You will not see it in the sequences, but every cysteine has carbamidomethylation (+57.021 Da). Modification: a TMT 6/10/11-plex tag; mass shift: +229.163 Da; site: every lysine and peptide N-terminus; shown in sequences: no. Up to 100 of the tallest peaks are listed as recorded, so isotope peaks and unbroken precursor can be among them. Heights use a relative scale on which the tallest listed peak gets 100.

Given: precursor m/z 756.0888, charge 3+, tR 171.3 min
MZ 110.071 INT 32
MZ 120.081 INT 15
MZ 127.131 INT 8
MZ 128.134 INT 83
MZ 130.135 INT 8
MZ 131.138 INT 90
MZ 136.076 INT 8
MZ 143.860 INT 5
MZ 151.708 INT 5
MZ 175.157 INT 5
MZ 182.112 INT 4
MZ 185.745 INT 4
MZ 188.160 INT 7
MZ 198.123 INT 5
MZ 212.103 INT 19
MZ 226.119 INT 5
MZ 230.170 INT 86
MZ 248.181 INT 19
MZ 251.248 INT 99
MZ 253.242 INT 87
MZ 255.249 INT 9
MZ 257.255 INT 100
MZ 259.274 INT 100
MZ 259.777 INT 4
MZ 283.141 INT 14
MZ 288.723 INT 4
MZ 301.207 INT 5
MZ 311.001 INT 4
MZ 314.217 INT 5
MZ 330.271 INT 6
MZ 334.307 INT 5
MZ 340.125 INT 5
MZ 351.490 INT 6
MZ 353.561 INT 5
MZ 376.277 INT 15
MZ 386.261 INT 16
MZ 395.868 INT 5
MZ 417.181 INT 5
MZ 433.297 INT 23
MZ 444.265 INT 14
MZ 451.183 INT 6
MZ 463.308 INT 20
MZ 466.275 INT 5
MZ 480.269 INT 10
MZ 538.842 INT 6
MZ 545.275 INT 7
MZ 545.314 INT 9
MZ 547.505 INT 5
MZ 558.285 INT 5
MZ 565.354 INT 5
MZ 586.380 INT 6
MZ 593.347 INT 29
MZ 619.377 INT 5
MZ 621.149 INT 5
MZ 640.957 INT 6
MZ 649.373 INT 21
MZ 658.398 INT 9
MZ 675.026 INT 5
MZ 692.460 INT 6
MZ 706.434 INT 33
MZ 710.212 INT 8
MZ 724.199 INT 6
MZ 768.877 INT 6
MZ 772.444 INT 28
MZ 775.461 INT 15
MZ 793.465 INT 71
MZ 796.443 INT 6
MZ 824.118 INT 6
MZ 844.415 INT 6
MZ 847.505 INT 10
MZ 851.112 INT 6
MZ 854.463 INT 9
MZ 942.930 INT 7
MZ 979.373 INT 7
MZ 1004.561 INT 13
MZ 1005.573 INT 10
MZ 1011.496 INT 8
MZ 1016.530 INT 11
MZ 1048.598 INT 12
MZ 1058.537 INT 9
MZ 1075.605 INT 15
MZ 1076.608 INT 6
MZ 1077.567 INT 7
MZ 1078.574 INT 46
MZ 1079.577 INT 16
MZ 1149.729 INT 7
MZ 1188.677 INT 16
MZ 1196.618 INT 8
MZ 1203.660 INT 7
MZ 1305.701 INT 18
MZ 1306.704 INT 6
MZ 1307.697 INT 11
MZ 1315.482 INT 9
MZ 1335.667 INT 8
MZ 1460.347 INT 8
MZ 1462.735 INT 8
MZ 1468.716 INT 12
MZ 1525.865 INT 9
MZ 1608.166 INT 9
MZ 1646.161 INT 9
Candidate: YSILSPNAIPQGFTDGK (99%)
Modifications: only the fixed ones | Formula: C98[13C]8H166N22[15N]2O30 | Precursor mass error: +1.5 ppm | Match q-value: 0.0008 | Neutral mass: 2265.245 Da
Assignments: 131.138 = tag reporter, 230.170 = tag ion, 128.134 = tag reporter, 793.465 = b5, 1078.574 = y8, 706.434 = b4, 593.347 = b3, 433.297 = y2, 649.373 = y4, 1079.577 = y8 isotope, 1188.677 = b9, 120.081 = imm(F), 376.277 = y1, 1075.605 = b8, 775.461 = b5-H2O, 283.141 = internal-PNA, 1004.561 = b7, 480.269 = b2, 136.076 = imm(Y), 130.135 = tag reporter, 127.131 = tag reporter, 796.443 = y5, 1076.608 = b8 isotope, 565.354 = a3

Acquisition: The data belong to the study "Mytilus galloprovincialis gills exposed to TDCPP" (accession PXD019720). Origin (species): Mytilus galloprovincialis. Conditions of this sample: run type: fraction series; material: gills; mixed conditions: control, solvent control (acetone) and TDCPP 10 µg/L at 7 and 28 days; extract: high pH reversed-phase peptide fraction; fraction: fraction 6. Digestion of the proteins employed trypsin. Analysis was carried out on LTQ Orbitrap Elite.